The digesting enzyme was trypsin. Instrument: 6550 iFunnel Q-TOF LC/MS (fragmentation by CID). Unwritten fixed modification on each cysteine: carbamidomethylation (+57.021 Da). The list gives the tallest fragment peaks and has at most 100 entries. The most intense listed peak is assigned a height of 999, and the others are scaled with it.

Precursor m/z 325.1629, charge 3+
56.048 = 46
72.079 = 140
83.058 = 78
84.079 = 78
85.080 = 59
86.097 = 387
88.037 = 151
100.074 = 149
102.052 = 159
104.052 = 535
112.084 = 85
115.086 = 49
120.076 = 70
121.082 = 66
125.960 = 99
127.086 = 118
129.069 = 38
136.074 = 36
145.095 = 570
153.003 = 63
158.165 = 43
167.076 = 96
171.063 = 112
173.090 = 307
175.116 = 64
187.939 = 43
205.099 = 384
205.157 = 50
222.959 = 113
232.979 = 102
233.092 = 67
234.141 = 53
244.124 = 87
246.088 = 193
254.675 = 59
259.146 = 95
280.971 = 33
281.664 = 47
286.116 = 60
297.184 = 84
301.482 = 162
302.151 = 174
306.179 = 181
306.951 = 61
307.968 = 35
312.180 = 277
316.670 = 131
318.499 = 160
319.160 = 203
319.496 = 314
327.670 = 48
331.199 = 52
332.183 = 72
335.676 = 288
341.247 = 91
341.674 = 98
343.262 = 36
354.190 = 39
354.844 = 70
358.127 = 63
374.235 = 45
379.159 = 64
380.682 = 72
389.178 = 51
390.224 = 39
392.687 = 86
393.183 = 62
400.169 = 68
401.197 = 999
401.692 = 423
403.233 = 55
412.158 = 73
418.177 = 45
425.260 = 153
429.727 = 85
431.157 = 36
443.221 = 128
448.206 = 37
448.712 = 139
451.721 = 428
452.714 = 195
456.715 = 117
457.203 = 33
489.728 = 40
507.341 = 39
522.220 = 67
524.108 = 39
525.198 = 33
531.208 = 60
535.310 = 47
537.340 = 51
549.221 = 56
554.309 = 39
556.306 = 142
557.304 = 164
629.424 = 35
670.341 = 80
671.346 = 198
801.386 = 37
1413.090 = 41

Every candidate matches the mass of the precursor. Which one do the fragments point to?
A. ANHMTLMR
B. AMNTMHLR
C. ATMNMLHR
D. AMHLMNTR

Option C, ATMNMLHR. Per candidate, the matched b and y ions number 2 for A, 6 for B, 12 for C and 2 for D.

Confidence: confident, 99%
Fragment matches: 175.116: y1, 312.180: y2, 425.260: y3, 556.306: y4, 670.341: y5, 335.676: y5(2+), 801.386: y6, 401.197: y6(2+), 451.721: y7(2+), 301.482: y7(3+), 173.090: b2, 418.177: b4, 549.221: b5, 392.687: y6-17(2+), 286.116: b3-18, 400.169: b4-18, 531.208: b5-18, 145.095: a2, 319.160: precursor-18(3+), 86.097: immonium L/I, 104.052: immonium M